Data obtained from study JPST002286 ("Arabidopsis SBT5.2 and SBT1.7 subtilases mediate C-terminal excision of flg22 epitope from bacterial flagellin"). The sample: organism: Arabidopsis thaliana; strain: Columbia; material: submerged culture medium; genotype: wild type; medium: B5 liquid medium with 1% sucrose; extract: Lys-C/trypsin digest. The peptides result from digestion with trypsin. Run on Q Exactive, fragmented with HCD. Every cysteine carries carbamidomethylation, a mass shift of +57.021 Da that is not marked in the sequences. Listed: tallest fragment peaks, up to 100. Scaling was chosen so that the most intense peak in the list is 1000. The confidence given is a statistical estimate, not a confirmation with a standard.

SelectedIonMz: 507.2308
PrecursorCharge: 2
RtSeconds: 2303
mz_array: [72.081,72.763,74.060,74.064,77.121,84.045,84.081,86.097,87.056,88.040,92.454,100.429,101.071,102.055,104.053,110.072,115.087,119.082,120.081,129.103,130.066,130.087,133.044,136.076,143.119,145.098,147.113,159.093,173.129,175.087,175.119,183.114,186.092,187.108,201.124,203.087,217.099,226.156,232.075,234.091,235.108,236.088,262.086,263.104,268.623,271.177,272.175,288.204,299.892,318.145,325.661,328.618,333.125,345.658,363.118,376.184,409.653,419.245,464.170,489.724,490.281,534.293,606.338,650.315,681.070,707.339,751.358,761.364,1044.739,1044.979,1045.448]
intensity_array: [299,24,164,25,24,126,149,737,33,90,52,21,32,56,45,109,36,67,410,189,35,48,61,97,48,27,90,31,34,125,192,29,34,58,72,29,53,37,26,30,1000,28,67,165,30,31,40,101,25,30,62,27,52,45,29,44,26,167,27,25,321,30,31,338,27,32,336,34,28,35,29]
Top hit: DFTCAMIR
Reliability: 99%
PTMs: only the fixed ones
Formula: C42H68N12O13S2
Monoisotopic mass: 1012.4470 Da
Cleavages seen: 6 of 7
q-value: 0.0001
Neutral mass: 1012.447 Da
Fragment ions: 74.060 = immonium T, 86.097 = immonium L/I, 88.040 = a1, 104.053 = immonium M, 120.081 = immonium F, 133.044 = immonium C(cam), 175.119 = y1, 203.087 = AM internal, 232.075 = CA internal, 234.091 = TC-CO internal, 235.108 = a2, 262.086 = TC internal, 263.104 = b2, 271.177 = y2-NH3, 288.204 = y2, 325.661 = y5++, 333.125 = TCA internal, 363.118 = CAM internal, 376.184 = y6++, 419.245 = y3, 490.281 = y4, 650.315 = y5, 751.358 = y6